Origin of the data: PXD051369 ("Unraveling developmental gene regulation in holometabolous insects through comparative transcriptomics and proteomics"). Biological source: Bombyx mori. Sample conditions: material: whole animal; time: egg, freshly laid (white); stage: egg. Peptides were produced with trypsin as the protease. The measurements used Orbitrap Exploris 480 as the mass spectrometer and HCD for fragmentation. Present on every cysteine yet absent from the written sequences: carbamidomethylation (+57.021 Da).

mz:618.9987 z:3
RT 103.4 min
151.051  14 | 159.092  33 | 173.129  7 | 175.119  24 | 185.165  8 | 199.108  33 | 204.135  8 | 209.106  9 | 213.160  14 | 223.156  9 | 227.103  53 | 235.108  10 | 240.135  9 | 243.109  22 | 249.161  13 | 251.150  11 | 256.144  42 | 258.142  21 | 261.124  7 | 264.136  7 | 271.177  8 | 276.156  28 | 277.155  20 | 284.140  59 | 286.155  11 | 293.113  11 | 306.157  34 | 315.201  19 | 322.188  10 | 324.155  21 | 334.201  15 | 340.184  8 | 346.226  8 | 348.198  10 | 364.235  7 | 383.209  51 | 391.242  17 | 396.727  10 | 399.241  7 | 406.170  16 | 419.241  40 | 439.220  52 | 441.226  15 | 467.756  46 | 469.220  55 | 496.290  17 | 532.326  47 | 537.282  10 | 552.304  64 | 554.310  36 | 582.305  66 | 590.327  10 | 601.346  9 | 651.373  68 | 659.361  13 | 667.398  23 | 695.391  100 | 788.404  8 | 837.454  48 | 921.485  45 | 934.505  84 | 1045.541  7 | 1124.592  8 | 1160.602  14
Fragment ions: 276.156 y2+ +EK, 439.220 y3+ +Y, 552.304 y4+ +L, 651.373 y5+ +V, 837.454 y6+ +W, 934.505 y7+ +P, 467.756 y7++, 1160.602 y9+ +PE, 261.124 b2+ +YP, 469.220 b4+ +AH, 582.305 b5+ +I, 695.391 b6+ +L, 348.198 b6++, 396.727 b7++ +P, 921.485 b8+ +E, 1045.541 y8-H2O+, 441.226 a4+, 554.310 a5+, 667.398 a6+, 185.165 internal VL-CO, 199.108 internal PE-CO, 209.106 internal AH, 213.160 internal VL, 223.156 internal HI-CO, 227.103 internal PE, 249.161 internal LY-CO, 251.150 internal HI, 256.144 internal PW-CO, 277.155 internal LY, 284.140 internal PW, 286.155 internal WV, 293.113 internal YE, 306.157 internal PAH, 322.188 internal AHI, 324.155 internal PEP, 364.235 internal HIL, 383.209 internal PWV, 399.241 internal WVL, 419.241 internal PAHI, 496.290 internal PWVL, 532.326 internal PAHIL, 659.361 internal PWVLY, 788.404 internal PWVLYE, 159.092 W immonium
Assignment: YPAHILPEPWVLYEK, 0.99
PTMs: none | Elemental formula: C92H131N19O22 | Theoretical neutral mass: 1853.9716 Da | Share of listed intensity explained: 84% | Backbone bonds with an ion: 11 of 14 | Organism: Bombyx mori | Neutral mass: 1853.974 Da | Residues whose order the peaks leave open: Y1-P2, A3-H4, E14-K15